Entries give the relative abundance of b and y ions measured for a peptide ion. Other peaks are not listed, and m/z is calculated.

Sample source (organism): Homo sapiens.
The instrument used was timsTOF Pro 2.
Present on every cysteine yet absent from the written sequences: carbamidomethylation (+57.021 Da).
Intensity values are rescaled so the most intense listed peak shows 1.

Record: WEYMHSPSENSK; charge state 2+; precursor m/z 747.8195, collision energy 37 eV
MZ 348.188 | rel_int 0.674 | label y3
MZ 479.193 | rel_int 0.993 | label b3
MZ 661.315 | rel_int 0.851 | label y6
MZ 747.292 | rel_int 0.546 | label b5
MZ 748.347 | rel_int 1.000 | label y7
MZ 834.324 | rel_int 0.560 | label b6
MZ 885.406 | rel_int 0.801 | label y8
MZ 1016.447 | rel_int 0.801 | label y9
MZ 1147.451 | rel_int 0.426 | label b9
MZ 1179.510 | rel_int 0.433 | label y10

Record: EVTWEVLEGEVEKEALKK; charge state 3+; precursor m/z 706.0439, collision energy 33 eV
MZ 229.118 | rel_int 0.583 | label b2
MZ 275.208 | rel_int 0.699 | label y2
MZ 330.166 | rel_int 0.389 | label b3
MZ 388.292 | rel_int 0.361 | label y3
MZ 516.245 | rel_int 0.478 | label b4
MZ 537.314 | rel_int 0.275 | label y9++
MZ 565.824 | rel_int 0.607 | label y10++
MZ 630.346 | rel_int 0.440 | label y11++
MZ 645.288 | rel_int 0.158 | label b5
MZ 686.888 | rel_int 0.646 | label y12++
MZ 736.422 | rel_int 1.000 | label y13++
MZ 800.943 | rel_int 0.731 | label y14++
MZ 845.509 | rel_int 0.294 | label y7
MZ 893.983 | rel_int 0.649 | label y15++
MZ 944.507 | rel_int 0.978 | label y16++
MZ 944.578 | rel_int 0.190 | label y8
MZ 994.041 | rel_int 0.120 | label y17++
MZ 1073.620 | rel_int 0.370 | label y9
MZ 1130.642 | rel_int 0.158 | label y10
MZ 1172.547 | rel_int 0.329 | label b10
MZ 1259.684 | rel_int 0.177 | label y11
MZ 1372.768 | rel_int 0.361 | label y12
MZ 1471.837 | rel_int 0.320 | label y13
MZ 1600.879 | rel_int 0.206 | label y14

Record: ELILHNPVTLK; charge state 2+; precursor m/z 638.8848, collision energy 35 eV
MZ 356.218 | rel_int 1.000 | label b3
MZ 557.366 | rel_int 0.727 | label y5
MZ 606.361 | rel_int 0.670 | label b5
MZ 671.409 | rel_int 0.591 | label y6
MZ 720.404 | rel_int 0.932 | label b6
MZ 808.468 | rel_int 0.466 | label y7
MZ 921.552 | rel_int 0.415 | label y8
MZ 1034.636 | rel_int 0.364 | label y9